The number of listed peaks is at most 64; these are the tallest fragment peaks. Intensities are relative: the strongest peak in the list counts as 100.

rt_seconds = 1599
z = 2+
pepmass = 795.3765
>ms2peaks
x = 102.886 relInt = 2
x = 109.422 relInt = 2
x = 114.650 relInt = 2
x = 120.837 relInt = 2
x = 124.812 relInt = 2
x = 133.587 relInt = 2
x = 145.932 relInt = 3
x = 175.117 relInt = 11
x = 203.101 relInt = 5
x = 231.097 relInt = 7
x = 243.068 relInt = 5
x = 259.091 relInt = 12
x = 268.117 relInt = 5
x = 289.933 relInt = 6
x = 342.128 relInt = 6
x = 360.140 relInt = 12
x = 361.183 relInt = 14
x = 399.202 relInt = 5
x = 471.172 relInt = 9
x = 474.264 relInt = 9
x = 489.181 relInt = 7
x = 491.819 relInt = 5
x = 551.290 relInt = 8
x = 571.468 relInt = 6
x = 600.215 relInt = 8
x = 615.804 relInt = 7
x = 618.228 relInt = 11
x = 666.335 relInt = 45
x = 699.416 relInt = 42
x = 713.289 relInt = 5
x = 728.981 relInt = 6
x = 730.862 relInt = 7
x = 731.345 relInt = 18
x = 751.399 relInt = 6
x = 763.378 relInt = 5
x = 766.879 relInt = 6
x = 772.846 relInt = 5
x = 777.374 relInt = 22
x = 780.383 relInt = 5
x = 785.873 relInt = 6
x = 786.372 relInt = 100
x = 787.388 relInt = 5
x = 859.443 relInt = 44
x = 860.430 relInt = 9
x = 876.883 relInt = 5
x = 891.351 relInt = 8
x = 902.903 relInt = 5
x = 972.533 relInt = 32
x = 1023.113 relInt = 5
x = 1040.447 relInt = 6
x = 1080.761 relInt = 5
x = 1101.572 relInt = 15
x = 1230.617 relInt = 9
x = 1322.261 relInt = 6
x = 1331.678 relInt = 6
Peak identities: 175.117 (y1), 231.097 (a2), 259.091 (b2), 342.128 (b3-H2O), 360.140 (b3), 361.183 (y3), 471.172 (b4-H2O), 474.264 (y4), 489.181 (b4), 551.290 (y9++), 600.215 (b5-H2O), 615.804 (y10++), 618.228 (b5), 666.335 (y11++), 699.416 (y6), 713.289 (b6-H2O), 730.862 (y12++), 786.372 (precursor-H2O++), 859.443 (y7), 891.351 (b7), 972.533 (y8), 1101.572 (y9), 1230.617 (y10), 1331.678 (y11)
Match: EETEELC[Carbamidomethyl]PKLGER
Conf.: confident
Monoisotopic mass: 1588.7403 Da
Precursor error: -1.2 ppm
Intensity explained: 71%
Backbone bonds with an ion: 10 of 12

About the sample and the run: Sample conditions: run type: standard. Dissociation method: HCD. Sample: chemically synthesised peptides.